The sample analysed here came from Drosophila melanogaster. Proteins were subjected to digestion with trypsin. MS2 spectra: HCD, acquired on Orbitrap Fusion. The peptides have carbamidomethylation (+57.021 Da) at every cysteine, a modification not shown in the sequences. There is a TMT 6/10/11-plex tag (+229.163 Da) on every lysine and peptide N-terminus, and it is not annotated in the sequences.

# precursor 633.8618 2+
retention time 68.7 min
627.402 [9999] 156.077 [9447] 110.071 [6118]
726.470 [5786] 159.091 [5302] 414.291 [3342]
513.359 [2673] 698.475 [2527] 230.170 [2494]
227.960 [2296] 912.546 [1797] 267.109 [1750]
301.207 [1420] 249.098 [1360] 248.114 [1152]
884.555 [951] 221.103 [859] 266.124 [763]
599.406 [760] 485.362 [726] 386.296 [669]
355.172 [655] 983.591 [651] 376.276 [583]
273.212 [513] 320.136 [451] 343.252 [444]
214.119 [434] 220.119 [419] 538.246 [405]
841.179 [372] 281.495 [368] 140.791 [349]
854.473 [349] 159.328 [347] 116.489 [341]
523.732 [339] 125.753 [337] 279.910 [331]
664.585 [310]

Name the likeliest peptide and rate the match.
ALVNVWAQH
Confidence: 99%

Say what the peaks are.
627.402: b(4)
156.077: y(1)
110.071: Imm-H
726.470: b(5)
159.091: Imm-W
414.291: b(2)
513.359: b(3)
698.475: a(5)
230.170: cleaved tag
912.546: b(6)
267.109: y(2)-NH3
301.207: b(1)
884.555: a(6)
266.124: y(2)-H2O
599.406: a(4)
485.362: a(3)
386.296: a(2)
355.172: y(3)
983.591: b(7)
273.212: a(1)
214.119: internal VN

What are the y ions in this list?
y1 and y3.

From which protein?
Large ribosomal subunit protein uL3 (RpL3, O16797), residues 101 to 109; the same sequence is also encoded elsewhere (other genes: 1).

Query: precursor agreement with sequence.
The error is +0.6 ppm relative to the theoretical m/z of 633.8614.

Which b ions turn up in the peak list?
b1, b2, b3, b4, b5, b6 and b7.